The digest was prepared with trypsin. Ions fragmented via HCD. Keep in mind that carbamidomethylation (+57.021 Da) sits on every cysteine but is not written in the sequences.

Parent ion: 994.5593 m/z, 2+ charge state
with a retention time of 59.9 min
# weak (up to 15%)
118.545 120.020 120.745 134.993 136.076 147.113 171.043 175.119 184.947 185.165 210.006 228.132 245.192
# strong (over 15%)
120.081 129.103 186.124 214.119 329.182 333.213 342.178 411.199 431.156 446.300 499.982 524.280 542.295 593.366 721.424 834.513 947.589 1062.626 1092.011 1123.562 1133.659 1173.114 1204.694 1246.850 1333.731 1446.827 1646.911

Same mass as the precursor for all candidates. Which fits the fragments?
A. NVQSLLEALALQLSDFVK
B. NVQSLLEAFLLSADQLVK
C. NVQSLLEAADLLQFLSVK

Candidate C. b and y ion matches: 9 for A, 9 for B and 16 for C.

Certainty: high, 99%
Annotated peaks:
- 120.081: imm. F
- 129.103: y1-H2O
- 147.113: y1
- 186.124: a2
- 214.119: b2
- 329.182: internal QSL
- 333.213: y3
- 342.178: b3
- 411.199: b4-H2O
- 446.300: y4
- 524.280: b5-H2O
- 542.295: b5
- 593.366: y5
- 721.424: y6
- 834.513: y7
- 947.589: y8
- 1062.626: y9
- 1133.659: y10
- 1204.694: y11
- 1333.731: y12
- 1446.827: y13
- 1646.911: y15